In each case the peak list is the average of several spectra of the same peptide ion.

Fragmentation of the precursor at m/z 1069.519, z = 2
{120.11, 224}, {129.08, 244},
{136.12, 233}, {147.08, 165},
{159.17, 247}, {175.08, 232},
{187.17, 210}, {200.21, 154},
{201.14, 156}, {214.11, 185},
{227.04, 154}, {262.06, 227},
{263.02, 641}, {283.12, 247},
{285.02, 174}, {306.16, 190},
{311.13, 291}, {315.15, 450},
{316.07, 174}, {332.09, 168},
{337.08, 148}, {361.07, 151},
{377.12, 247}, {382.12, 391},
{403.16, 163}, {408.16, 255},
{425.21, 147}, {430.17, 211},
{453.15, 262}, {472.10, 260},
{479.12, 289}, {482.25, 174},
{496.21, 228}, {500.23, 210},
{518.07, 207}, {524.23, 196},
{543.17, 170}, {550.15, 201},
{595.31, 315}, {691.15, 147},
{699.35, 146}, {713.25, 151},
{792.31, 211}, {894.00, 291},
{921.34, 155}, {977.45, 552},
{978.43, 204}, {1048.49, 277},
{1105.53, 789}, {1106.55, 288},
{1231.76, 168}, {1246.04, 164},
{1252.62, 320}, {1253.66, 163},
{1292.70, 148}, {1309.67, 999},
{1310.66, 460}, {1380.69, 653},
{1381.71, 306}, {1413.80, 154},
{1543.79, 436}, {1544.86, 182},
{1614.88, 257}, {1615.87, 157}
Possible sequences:
1. FYAAAAYAGFGAGGATSSAAISR (confidence 0.99)
Modified residues: none; Formula: C96H140N26O30; Monoisotopic mass: 2137.0229 Da; Bonds covered: 14 of 22
Fragment matches: 136.12: imm(Y), 175.08: y1, 262.06: y2, 283.12: a2, 311.13: b2, 382.12: b3, 425.21: a4, 453.15: b4, 496.21: a5, 500.23: y5-NH3, 524.23: b5, 595.31: b6, 792.31: y8, 977.45: y11, 978.43: y11 M+1, 1048.49: y12, 1105.53: y13, 1106.55: y13 M+1, 1252.62: y14, 1253.66: y14 M+1, 1292.70: y15-NH3, 1309.67: y15, 1310.66: y15 M+1, 1380.69: y16, 1381.71: y16 M+1, 1543.79: y17, 1544.86: y17 M+1, 1614.88: y18, 1615.87: y18 M+1

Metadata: Taxonomy: Zea mays. Fragmentation = HCD. The fragment scans are low resolution (about ±0.5 m/z).